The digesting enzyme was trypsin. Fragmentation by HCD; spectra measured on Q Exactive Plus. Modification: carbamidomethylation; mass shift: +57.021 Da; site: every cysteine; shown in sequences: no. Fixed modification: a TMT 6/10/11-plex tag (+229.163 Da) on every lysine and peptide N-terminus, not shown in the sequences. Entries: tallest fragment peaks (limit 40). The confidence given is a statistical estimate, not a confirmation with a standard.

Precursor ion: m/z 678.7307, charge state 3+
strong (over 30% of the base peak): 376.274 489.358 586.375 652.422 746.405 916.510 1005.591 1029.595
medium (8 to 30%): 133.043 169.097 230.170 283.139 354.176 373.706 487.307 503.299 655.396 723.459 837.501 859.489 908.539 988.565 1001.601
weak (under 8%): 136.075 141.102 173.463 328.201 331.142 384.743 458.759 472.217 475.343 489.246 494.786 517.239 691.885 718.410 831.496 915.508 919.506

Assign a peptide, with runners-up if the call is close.
GTVVCIGLPANAYLK
Conf.: 99%

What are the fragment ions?
imm. C(cam) 133.043, imm. Y 136.075, PA-CO internal 141.102, PA internal 169.097, whole tag 230.170, PAN internal 283.139, CIG internal 331.142, PANA internal 354.176, y1 376.274, b3 487.307, y2 489.358, y7-NH3^2 494.786, y7^2 503.299, PANAY internal 517.239, b4 586.375, y3 652.422, a5 718.410, y4 723.459, b5 746.405, a6 831.496, y5 837.501, b6 859.489, y6 908.539, b7 916.510, y7-NH3 988.565, a8 1001.601, y7 1005.591, b8 1029.595

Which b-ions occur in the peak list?
b3, b4, b5, b6, b7 and b8.